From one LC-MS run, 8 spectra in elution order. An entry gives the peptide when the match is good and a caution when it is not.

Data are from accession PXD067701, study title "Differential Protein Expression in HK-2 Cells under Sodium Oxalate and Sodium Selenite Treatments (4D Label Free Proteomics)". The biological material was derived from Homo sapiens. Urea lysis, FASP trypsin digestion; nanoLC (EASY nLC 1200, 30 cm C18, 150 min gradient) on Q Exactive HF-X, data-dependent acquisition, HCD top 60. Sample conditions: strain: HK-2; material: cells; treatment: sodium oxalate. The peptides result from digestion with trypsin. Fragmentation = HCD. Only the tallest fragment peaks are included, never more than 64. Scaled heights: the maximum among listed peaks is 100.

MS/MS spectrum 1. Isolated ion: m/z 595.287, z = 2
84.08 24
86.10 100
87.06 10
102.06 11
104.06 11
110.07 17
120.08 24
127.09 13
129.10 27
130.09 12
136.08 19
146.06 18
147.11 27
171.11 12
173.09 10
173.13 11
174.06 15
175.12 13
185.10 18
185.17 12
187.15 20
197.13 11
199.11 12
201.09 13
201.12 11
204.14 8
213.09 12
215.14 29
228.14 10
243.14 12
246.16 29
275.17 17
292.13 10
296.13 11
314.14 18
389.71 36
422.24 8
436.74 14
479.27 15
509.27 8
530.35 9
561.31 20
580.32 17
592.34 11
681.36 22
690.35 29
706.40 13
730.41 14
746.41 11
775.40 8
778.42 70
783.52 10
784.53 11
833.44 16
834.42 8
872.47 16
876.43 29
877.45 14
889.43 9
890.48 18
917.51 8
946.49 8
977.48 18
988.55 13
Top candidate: DPTWESLDAR (prob. 99%)
Annotated peaks:
84.08 24 ?
86.10 100 immonium L/I
87.06 10 ?
102.06 11 immonium E
104.06 11 ?
110.07 17 ?
120.08 24 ?
127.09 13 ?
129.10 27 ?
130.09 12 ?
136.08 19 ?
146.06 18 ?
147.11 27 ?
171.11 12 ?
173.09 10 ?
173.13 11 ?
174.06 15 ?
175.12 13 y1
185.10 18 a2
185.17 12 ?
187.15 20 ?
197.13 11 ?
199.11 12 ?
201.09 13 ?
201.12 11 ?
204.14 8 ?
213.09 12 b2
215.14 29 ?
228.14 10 ?
243.14 12 ?
246.16 29 y2
275.17 17 ?
292.13 10 ?
296.13 11 b3-H2O
314.14 18 b3
389.71 36 ?
422.24 8 ?
436.74 14 ?
479.27 15 ?
509.27 8 ?
530.35 9 ?
561.31 20 y5
580.32 17 ?
592.34 11 ?
681.36 22 ?
690.35 29 y6
706.40 13 ?
730.41 14 ?
746.41 11 ?
775.40 8 ?
778.42 70 ?
783.52 10 ?
784.53 11 ?
833.44 16 ?
834.42 8 ?
872.47 16 ?
876.43 29 y7
877.45 14 ?
889.43 9 ?
890.48 18 ?
917.51 8 ?
946.49 8 ?
977.48 18 y8
988.55 13 ?

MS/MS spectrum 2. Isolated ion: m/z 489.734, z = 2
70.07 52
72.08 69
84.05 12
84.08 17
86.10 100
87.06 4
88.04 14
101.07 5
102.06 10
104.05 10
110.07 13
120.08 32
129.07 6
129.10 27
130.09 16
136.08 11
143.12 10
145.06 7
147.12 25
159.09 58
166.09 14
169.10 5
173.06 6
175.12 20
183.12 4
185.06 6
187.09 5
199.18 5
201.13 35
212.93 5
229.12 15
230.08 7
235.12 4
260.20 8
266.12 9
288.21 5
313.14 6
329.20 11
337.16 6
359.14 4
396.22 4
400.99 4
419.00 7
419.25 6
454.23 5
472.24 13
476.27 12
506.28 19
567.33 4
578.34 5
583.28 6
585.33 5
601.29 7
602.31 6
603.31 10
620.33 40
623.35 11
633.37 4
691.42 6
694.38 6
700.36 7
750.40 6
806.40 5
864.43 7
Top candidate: DGWNSMIR (prob. 99%)
Annotated peaks:
70.07 52 ?
72.08 69 ?
84.05 12 ?
84.08 17 ?
86.10 100 immonium L/I
87.06 4 immonium N
88.04 14 a1
101.07 5 ?
102.06 10 ?
104.05 10 immonium M
110.07 13 ?
120.08 32 ?
129.07 6 ?
129.10 27 ?
130.09 16 ?
136.08 11 ?
143.12 10 ?
145.06 7 a2
147.12 25 ?
159.09 58 immonium W
166.09 14 ?
169.10 5 ?
173.06 6 b2
175.12 20 y1
183.12 4 ?
185.06 6 ?
187.09 5 ?
199.18 5 ?
201.13 35 ?
212.93 5 ?
229.12 15 ?
230.08 7 ?
235.12 4 ?
260.20 8 ?
266.12 9 ?
288.21 5 y2
313.14 6 ?
329.20 11 ?
337.16 6 ?
359.14 4 b3
396.22 4 ?
400.99 4 ?
419.00 7 ?
419.25 6 y3
454.23 5 ?
472.24 13 ?
476.27 12 ?
506.28 19 y4
567.33 4 ?
578.34 5 ?
583.28 6 ?
585.33 5 ?
601.29 7 ?
602.31 6 y5-H2O
603.31 10 y5-NH3
620.33 40 y5
623.35 11 ?
633.37 4 ?
691.42 6 ?
694.38 6 ?
700.36 7 ?
750.40 6 ?
806.40 5 y6
864.43 7 ?

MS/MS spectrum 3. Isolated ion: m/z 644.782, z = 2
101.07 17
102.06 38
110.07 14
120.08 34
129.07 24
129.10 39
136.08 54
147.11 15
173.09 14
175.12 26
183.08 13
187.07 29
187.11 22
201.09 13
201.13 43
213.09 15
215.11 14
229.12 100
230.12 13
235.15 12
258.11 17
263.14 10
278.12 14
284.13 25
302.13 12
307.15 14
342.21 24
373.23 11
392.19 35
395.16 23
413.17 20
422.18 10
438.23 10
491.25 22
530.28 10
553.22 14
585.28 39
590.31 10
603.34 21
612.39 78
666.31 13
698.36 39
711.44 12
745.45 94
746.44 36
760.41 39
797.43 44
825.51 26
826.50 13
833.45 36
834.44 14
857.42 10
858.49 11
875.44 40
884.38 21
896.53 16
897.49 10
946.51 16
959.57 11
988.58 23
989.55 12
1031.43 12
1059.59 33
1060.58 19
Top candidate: GAEFSMIMDC(+57.02)K (prob. 90%)
Annotated peaks:
101.07 17 a2
102.06 38 immonium E
110.07 14 ?
120.08 34 immonium F
129.07 24 b2
129.10 39 y1-H2O
136.08 54 ?
147.11 15 y1
173.09 14 ?
175.12 26 ?
183.08 13 ?
187.07 29 ?
187.11 22 ?
201.09 13 ?
201.13 43 ?
213.09 15 ?
215.11 14 ?
229.12 100 ?
230.12 13 a3
235.15 12 ?
258.11 17 b3
263.14 10 ?
278.12 14 ?
284.13 25 ?
302.13 12 ?
307.15 14 y2
342.21 24 ?
373.23 11 ?
392.19 35 ?
395.16 23 ?
413.17 20 ?
422.18 10 y3
438.23 10 ?
491.25 22 ?
530.28 10 ?
553.22 14 y4
585.28 39 ?
590.31 10 ?
603.34 21 ?
612.39 78 ?
666.31 13 y5
698.36 39 ?
711.44 12 ?
745.45 94 ?
746.44 36 ?
760.41 39 ?
797.43 44 ?
825.51 26 ?
826.50 13 ?
833.45 36 ?
834.44 14 ?
857.42 10 ?
858.49 11 ?
875.44 40 ?
884.38 21 y7
896.53 16 ?
897.49 10 ?
946.51 16 ?
959.57 11 ?
988.58 23 ?
989.55 12 ?
1031.43 12 y8
1059.59 33 ?
1060.58 19 ?

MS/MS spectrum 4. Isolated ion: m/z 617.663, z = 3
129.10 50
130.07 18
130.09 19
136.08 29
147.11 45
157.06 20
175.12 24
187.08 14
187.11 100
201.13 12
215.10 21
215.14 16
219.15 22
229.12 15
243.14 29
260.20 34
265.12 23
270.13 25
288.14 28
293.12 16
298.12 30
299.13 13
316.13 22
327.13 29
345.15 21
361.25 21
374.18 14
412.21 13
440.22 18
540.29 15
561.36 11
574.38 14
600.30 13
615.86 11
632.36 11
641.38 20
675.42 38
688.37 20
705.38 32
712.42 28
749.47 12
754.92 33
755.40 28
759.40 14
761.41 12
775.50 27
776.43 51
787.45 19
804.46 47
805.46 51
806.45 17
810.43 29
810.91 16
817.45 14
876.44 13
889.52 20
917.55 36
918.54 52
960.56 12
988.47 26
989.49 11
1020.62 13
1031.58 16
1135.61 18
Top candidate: DVQGSTQDSAIKDFVLK (prob. 90%)
Annotated peaks:
129.10 50 y1-H2O
130.07 18 ?
130.09 19 y1-NH3
136.08 29 ?
147.11 45 y1
157.06 20 ?
175.12 24 ?
187.08 14 ?
187.11 100 a2
201.13 12 ?
215.10 21 b2
215.14 16 ?
219.15 22 ?
229.12 15 ?
243.14 29 ?
260.20 34 y2
265.12 23 ?
270.13 25 ?
288.14 28 ?
293.12 16 ?
298.12 30 ?
299.13 13 ?
316.13 22 ?
327.13 29 ?
345.15 21 ?
361.25 21 ?
374.18 14 ?
412.21 13 ?
440.22 18 ?
540.29 15 ?
561.36 11 ?
574.38 14 ?
600.30 13 ?
615.86 11 ?
632.36 11 y11++
641.38 20 ?
675.42 38 ?
688.37 20 ?
705.38 32 ?
712.42 28 ?
749.47 12 y6
754.92 33 y14++
755.40 28 ?
759.40 14 ?
761.41 12 ?
775.50 27 ?
776.43 51 ?
787.45 19 ?
804.46 47 ?
805.46 51 ?
806.45 17 ?
810.43 29 y15-NH3++
810.91 16 ?
817.45 14 ?
876.44 13 ?
889.52 20 ?
917.55 36 ?
918.54 52 ?
960.56 12 ?
988.47 26 ?
989.49 11 ?
1020.62 13 y9
1031.58 16 ?
1135.61 18 ?

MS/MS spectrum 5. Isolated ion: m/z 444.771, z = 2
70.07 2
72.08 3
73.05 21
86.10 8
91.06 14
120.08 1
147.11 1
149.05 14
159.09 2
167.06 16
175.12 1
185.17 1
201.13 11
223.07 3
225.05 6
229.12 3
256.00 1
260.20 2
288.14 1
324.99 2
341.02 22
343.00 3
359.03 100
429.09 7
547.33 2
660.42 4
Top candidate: DILMGVLK (prob. 65%)
Annotated peaks:
70.07 2 ?
72.08 3 immonium V
73.05 21 ?
86.10 8 immonium L/I
91.06 14 ?
120.08 1 ?
147.11 1 y1
149.05 14 ?
159.09 2 ?
167.06 16 ?
175.12 1 ?
185.17 1 ?
201.13 11 a2
223.07 3 ?
225.05 6 ?
229.12 3 b2
256.00 1 ?
260.20 2 y2
288.14 1 ?
324.99 2 ?
341.02 22 ?
343.00 3 ?
359.03 100 ?
429.09 7 ?
547.33 2 y5
660.42 4 y6

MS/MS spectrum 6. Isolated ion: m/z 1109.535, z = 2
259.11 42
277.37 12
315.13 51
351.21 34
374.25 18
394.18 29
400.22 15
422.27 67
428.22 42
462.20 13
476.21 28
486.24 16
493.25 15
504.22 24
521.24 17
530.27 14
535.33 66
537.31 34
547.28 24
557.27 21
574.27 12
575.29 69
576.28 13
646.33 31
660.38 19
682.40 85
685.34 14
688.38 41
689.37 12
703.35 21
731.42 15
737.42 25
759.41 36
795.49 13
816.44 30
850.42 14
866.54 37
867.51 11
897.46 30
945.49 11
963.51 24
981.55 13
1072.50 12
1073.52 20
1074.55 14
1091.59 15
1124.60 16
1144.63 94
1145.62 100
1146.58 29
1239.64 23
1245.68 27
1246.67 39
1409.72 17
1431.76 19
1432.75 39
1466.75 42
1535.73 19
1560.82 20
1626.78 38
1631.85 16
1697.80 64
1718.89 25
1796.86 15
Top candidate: SGNYVAC(+57.02)GGLDNIC(+57.02)SIYNLK (prob. 90%)
Annotated peaks:
259.11 42 b3
277.37 12 ?
315.13 51 ?
351.21 34 ?
374.25 18 y3
394.18 29 ?
400.22 15 ?
422.27 67 ?
428.22 42 ?
462.20 13 ?
476.21 28 ?
486.24 16 ?
493.25 15 a5
504.22 24 ?
521.24 17 b5
530.27 14 ?
535.33 66 ?
537.31 34 y4
547.28 24 ?
557.27 21 ?
574.27 12 b6-H2O
575.29 69 ?
576.28 13 ?
646.33 31 ?
660.38 19 ?
682.40 85 ?
685.34 14 ?
688.38 41 ?
689.37 12 ?
703.35 21 ?
731.42 15 ?
737.42 25 y6
759.41 36 ?
795.49 13 ?
816.44 30 ?
850.42 14 ?
866.54 37 ?
867.51 11 ?
897.46 30 y7
945.49 11 ?
963.51 24 ?
981.55 13 ?
1072.50 12 ?
1073.52 20 ?
1074.55 14 ?
1091.59 15 ?
1124.60 16 y9
1144.63 94 ?
1145.62 100 ?
1146.58 29 ?
1239.64 23 y10
1245.68 27 ?
1246.67 39 ?
1409.72 17 y12
1431.76 19 ?
1432.75 39 ?
1466.75 42 y13
1535.73 19 ?
1560.82 20 ?
1626.78 38 y14
1631.85 16 ?
1697.80 64 y15
1718.89 25 ?
1796.86 15 y16

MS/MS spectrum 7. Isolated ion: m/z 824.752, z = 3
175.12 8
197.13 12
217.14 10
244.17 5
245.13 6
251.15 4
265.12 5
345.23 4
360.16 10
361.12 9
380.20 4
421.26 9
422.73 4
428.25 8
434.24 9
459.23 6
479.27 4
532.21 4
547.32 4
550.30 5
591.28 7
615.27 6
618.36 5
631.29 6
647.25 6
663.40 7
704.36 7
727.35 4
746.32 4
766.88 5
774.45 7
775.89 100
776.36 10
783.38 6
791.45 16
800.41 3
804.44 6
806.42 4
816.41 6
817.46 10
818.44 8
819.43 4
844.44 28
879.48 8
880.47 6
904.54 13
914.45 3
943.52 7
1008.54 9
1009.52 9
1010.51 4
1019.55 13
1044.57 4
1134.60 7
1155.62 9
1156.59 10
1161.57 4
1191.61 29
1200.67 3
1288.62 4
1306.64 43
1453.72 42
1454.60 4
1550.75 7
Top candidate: KFFGEFTGFVDMC(+57.02)VQHIPSPK at M+1 (prob. 30%)
Annotated peaks:
175.12 8 ?
197.13 12 ?
217.14 10 ?
244.17 5 y2
245.13 6 ?
251.15 4 ?
265.12 5 ?
345.23 4 ?
360.16 10 ?
361.12 9 ?
380.20 4 ?
421.26 9 ?
422.73 4 ?
428.25 8 y4
434.24 9 ?
459.23 6 ?
479.27 4 ?
532.21 4 ?
547.32 4 ?
550.30 5 ?
591.28 7 b5-H2O
615.27 6 ?
618.36 5 ?
631.29 6 ?
647.25 6 ?
663.40 7 ?
704.36 7 ?
727.35 4 ?
746.32 4 ?
766.88 5 ?
774.45 7 ?
775.89 100 ?
776.36 10 ?
783.38 6 ?
791.45 16 ?
800.41 3 ?
804.44 6 ?
806.42 4 ?
816.41 6 ?
817.46 10 ?
818.44 8 ?
819.43 4 ?
844.44 28 ?
879.48 8 ?
880.47 6 ?
904.54 13 ?
914.45 3 b8
943.52 7 ?
1008.54 9 ?
1009.52 9 ?
1010.51 4 ?
1019.55 13 ?
1044.57 4 ?
1134.60 7 ?
1155.62 9 ?
1156.59 10 ?
1161.57 4 ?
1191.61 29 ?
1200.67 3 ?
1288.62 4 ?
1306.64 43 ?
1453.72 42 ?
1454.60 4 ?
1550.75 7 ?

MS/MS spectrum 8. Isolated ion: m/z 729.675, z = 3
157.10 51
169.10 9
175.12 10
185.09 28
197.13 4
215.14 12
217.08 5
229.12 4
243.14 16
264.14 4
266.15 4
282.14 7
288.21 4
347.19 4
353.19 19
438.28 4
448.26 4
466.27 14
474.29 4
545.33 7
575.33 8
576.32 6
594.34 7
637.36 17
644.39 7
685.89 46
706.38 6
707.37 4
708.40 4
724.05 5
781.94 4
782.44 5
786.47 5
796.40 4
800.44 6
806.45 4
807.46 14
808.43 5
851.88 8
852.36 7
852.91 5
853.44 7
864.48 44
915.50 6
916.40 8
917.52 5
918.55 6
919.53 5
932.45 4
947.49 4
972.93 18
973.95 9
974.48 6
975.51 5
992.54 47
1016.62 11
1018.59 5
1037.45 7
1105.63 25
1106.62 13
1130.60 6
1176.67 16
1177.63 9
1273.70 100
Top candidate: IEIESFYEGEDFSETLTR with a sodium ion in place of a proton (+21.982 Da); the site is not settled (prob. 35%)
Annotated peaks:
157.10 51 ?
169.10 9 ?
175.12 10 y1
185.09 28 ?
197.13 4 ?
215.14 12 a2
217.08 5 ?
229.12 4 ?
243.14 16 b2
264.14 4 ?
266.15 4 ?
282.14 7 ?
288.21 4 ?
347.19 4 ?
353.19 19 ?
438.28 4 ?
448.26 4 ?
466.27 14 ?
474.29 4 ?
545.33 7 ?
575.33 8 ?
576.32 6 ?
594.34 7 ?
637.36 17 ?
644.39 7 ?
685.89 46 ?
706.38 6 y6
707.37 4 ?
708.40 4 ?
724.05 5 ?
781.94 4 ?
782.44 5 ?
786.47 5 ?
796.40 4 ?
800.44 6 ?
806.45 4 ?
807.46 14 ?
808.43 5 ?
851.88 8 y14++
852.36 7 ?
852.91 5 ?
853.44 7 y7
864.48 44 ?
915.50 6 ?
916.40 8 y15++
917.52 5 ?
918.55 6 ?
919.53 5 ?
932.45 4 ?
947.49 4 ?
972.93 18 y16++
973.95 9 ?
974.48 6 ?
975.51 5 ?
992.54 47 ?
1016.62 11 ?
1018.59 5 ?
1037.45 7 y17++
1105.63 25 ?
1106.62 13 ?
1130.60 6 ?
1176.67 16 ?
1177.63 9 ?
1273.70 100 ?